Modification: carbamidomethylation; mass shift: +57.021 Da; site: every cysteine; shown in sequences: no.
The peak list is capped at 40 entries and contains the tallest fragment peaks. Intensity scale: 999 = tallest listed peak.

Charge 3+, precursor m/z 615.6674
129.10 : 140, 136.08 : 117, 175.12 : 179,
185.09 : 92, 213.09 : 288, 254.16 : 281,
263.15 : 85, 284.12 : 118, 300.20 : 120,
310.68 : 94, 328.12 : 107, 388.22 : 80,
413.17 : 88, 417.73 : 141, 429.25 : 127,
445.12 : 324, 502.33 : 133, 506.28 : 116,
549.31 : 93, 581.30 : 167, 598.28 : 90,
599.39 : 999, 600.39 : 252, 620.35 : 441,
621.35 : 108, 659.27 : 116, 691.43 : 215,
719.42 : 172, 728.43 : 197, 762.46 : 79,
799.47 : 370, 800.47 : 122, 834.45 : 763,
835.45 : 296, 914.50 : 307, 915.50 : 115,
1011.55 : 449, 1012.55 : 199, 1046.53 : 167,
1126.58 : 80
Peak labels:
175.12 y1
254.16 b2
300.20 y5++
310.68 b6++
417.73 b8++
502.33 y4
506.28 y9++
549.31 b5
581.30 y5-H2O
599.39 y5
600.39 y5 iso1
620.35 b6
621.35 b6 iso1
691.43 a7
719.42 b7
728.43 y6
799.47 y7
800.47 y7 iso1
834.45 b8
835.45 b8 iso1
914.50 y8
915.50 y8 iso1
1011.55 y9
1012.55 y9 iso1
1046.53 b10
1126.58 y10
Match: PRPPTAVDPDAEPTLLR
Conf.: 0.90
Elemental formula: C81H133N23O26; Monoisotopic mass: 1843.9792 Da; Precursor error: +0.6 ppm; Share of listed intensity explained: 78%; Cleavages seen: 11 of 16; Residues whose order the peaks leave open: P1-R2, P3-T5, T14-L16

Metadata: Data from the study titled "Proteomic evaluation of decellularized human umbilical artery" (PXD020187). The analysed material came from Homo sapiens. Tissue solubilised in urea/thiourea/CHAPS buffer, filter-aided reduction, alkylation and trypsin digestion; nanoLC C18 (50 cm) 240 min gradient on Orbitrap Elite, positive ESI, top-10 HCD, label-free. Recorded for this sample: material: umbilical artery; treatment: decellularized (CHAPS then SDS detergent). Cleavage enzyme: trypsin. Note that fragmentation was by HCD. Fragment tolerance: 0.5 m/z.